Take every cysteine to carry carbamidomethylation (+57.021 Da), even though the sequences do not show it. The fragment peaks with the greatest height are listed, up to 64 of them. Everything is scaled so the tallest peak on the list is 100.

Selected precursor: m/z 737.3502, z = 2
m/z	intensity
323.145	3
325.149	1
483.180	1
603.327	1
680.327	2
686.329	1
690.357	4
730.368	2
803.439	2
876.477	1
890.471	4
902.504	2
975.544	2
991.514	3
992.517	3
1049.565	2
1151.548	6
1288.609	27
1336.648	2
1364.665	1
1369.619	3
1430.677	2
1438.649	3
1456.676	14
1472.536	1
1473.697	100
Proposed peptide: NAHCTSISWELR
ID confidence: 0.99
Also possible: n/a
Formula: C62H96N20O20S
Theoretical neutral mass: 1472.6830 Da
Mass error: +1.9 ppm
Protein match: GPI-anchor transamidase component PIGT (Pigt, Q8BXQ2)
Observed mass: 1472.686 Da
Order not fixed by the main ion series: W9-R12
Labelled peaks:
323.145	3	b3
325.149	1	n/a
483.180	1	b4
603.327	1	y4
680.327	2	y11++
686.329	1	n/a
690.357	4	y5
730.368	2	n/a
803.439	2	y6
876.477	1	n/a
890.471	4	y7
902.504	2	n/a
975.544	2	n/a
991.514	3	y8
992.517	3	n/a
1049.565	2	n/a
1151.548	6	y9
1288.609	27	y10
1336.648	2	n/a
1364.665	1	n/a
1369.619	3	n/a
1430.677	2	n/a
1438.649	3	n/a
1456.676	14	n/a
1472.536	1	n/a
1473.697	100	parent

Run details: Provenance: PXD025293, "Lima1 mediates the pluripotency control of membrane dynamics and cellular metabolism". Sample species: Mus musculus. Sample conditions: treatment: proximity-dependent biotinylation of Lima1 interactors; extract: anti-biotin antibody enrichment of biotinylated peptides. Protein digestion was performed with trypsin. Instrument | timsTOF Pro. Fragment peaks have been charge-reduced to 1+ wherever their charge could be determined.